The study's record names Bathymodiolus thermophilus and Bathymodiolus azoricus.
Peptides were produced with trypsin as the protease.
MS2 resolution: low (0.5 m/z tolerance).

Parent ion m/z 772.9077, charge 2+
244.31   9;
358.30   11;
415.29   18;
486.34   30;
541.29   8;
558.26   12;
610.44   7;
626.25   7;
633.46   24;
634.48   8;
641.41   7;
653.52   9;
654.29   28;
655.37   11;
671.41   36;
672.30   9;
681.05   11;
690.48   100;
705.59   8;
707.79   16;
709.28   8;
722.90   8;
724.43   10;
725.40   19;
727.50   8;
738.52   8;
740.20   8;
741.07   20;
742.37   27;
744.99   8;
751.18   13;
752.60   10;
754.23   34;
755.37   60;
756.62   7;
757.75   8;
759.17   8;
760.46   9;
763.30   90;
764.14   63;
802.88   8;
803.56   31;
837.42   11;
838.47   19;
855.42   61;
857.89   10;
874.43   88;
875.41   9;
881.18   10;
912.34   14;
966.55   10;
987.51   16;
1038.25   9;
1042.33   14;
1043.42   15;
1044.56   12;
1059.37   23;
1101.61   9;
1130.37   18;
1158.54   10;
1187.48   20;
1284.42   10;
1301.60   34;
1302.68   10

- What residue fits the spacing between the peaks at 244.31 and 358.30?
  The match is asparagine (N): gap 113.99, residue mass 114.04.

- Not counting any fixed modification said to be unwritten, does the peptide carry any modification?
  None to report.

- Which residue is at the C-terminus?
  Lysine (K).

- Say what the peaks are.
  244.31 [y2]; 358.30 [y3]; 415.29 [y4]; 486.34 [y5]; 633.46 [y6]; 690.48 [y7]; 803.56 [y8]; 874.43 [y9]; 987.51 [y10]; 1101.61 [y11]; 1158.54 [y12]; 681.05 [y14(2+)]; 558.26 [b6]; 671.41 [b7]; 742.37 [b8]; 855.42 [b9]; 912.34 [b10]; 1059.37 [b11]; 1130.37 [b12]; 1187.48 [b13]; 1301.60 [b14]; 541.29 [b6-17]; 654.29 [b7-17]; 724.43 [b8-18]; 725.40 [b8-17]; 837.42 [b9-18]; 838.47 [b9-17]; 634.48 [y6 M+1]; 655.37 [b7-17 M+1]; 875.41 [y9 M+1]; 1302.68 [b14 M+1]

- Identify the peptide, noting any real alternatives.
  ALDSGNIAIGFAGNPK
Confidence: 99%
Runners-up: none

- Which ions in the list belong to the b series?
  b6, b7, b8, b9, b10, b11, b12, b13 and b14.